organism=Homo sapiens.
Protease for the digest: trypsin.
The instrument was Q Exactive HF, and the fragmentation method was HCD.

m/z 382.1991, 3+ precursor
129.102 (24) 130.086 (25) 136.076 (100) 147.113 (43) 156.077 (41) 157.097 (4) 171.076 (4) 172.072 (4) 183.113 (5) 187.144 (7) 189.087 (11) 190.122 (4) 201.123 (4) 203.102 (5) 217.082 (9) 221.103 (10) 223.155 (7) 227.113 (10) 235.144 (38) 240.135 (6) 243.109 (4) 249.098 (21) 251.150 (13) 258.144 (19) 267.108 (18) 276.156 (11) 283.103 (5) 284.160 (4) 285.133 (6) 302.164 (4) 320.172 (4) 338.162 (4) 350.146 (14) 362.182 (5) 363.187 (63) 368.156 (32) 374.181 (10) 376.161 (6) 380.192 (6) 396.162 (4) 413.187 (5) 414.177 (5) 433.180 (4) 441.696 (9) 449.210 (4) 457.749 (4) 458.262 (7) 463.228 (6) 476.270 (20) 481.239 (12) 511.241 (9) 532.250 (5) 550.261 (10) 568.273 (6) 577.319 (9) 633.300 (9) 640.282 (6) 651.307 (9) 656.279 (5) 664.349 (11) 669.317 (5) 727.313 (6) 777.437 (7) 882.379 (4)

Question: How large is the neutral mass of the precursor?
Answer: 1143.575 Da [(m/z − 1.00728) × 3].

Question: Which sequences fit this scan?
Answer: TEHLSTLSEK (0.99)

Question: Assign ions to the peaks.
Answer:
147.113	y1
276.156	y2
363.187	y3
476.270	y4
577.319	y5
664.349	y6
777.437	y7
457.749	y8(2+)
368.156	b3
481.239	b4
568.273	b5
669.317	b6
129.102	y1-H2O
130.086	y1-NH3
258.144	y2-H2O
458.262	y4-H2O
350.146	b3-H2O
463.228	b4-H2O
550.261	b5-H2O
651.307	b6-H2O
203.102	a2
171.076	internal-ST-H2O
183.113	internal-LS-H2O
189.087	internal-ST
201.123	internal-LS
217.082	internal-SE
223.155	internal-HL-CO
249.098	internal-EH-H2O
251.150	internal-HL
267.108	internal-EH
362.182	internal-EHL-H2O
380.192	internal-EHL

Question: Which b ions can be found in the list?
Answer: b3, b4, b5 and b6.

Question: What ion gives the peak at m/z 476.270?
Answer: The peak at m/z 476.270 is y4: the last 4 residues (LSEK), charge 1+.